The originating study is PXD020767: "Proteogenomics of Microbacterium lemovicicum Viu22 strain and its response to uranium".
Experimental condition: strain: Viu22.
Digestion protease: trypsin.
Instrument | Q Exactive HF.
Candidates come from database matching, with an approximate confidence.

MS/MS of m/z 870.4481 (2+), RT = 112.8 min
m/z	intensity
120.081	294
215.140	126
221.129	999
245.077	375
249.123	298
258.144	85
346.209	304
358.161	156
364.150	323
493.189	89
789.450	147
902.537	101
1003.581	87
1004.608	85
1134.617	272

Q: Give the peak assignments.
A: 346.209 y3; 789.450 y7; 902.537 y8; 1003.581 y9; 1134.617 y10; 249.123 b2; 364.150 b3; 493.189 b4; 258.144 y2-17; 221.129 a2; 215.140 TL internal; 245.077 DE internal; 358.161 DEL internal; 120.081 immonium F

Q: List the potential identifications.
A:
  TFDELMTLTQTIAQK	99%

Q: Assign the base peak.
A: The signal at m/z 221.129 is annotated a2: the first 2 residues (TF), charge 1+, minus CO.

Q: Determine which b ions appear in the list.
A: b2, b3 and b4.

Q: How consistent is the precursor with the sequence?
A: With a calculated m/z of 870.4478, the error comes to +0.3 ppm.

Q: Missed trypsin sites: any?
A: The peptide contains none.